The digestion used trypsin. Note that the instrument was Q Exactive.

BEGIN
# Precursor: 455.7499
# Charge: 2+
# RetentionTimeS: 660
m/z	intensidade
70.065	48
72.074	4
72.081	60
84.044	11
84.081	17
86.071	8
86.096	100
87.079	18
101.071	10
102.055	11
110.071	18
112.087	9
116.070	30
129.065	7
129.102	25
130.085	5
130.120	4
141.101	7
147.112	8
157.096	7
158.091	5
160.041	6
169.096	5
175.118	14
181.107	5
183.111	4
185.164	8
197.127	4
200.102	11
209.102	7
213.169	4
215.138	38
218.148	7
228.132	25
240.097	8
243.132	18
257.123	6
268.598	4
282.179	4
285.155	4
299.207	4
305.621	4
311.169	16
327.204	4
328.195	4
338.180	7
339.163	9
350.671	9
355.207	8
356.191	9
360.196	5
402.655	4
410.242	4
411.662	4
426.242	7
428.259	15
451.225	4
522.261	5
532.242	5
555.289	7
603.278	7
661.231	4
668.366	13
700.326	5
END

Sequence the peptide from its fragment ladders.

A precursor at m/z 455.7499 with charge 2+ means a neutral mass of 909.485 Da.

y-ion series, C-terminus onward, starting at 19.018 (water plus a proton):
y1 147.112: +128.094 = K
y2 218.148: +71.036 = A
y3 355.207: +137.059 = H
y4 426.242: +71.035 = A
y5 555.289: +129.047 = E
y6 668.366: +113.077 = L/I
Step from the final y ion to the whole peptide (MH+): 242.13 = a gap, perhaps E + L/I, or K + N

Reading, N- to C-terminus: <242.13>LEAHAK (unresolved stretches are given as masses). Leu and Ile weigh the same, so both are written L.

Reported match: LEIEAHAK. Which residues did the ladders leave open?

Gap 242.13 -> LE (242.127)
The peptide's calculated mass is 909.492 Da.

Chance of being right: 0.99
What each peak is: 84.044 (imm E-H2O), 84.081 (imm K-NH3), 86.096 (imm L/I), 102.055 (imm E), 110.071 (imm H), 129.102 (y1-H2O+), 130.085 (y1-NH3+), 147.112 (y1+), 215.138 (a2+), 218.148 (y2+), 243.132 (b2+), 338.180 (y3-NH3+), 355.207 (y3+), 426.242 (y4+), 451.225 (int IEAH), 555.289 (y5+), 668.366 (y6+)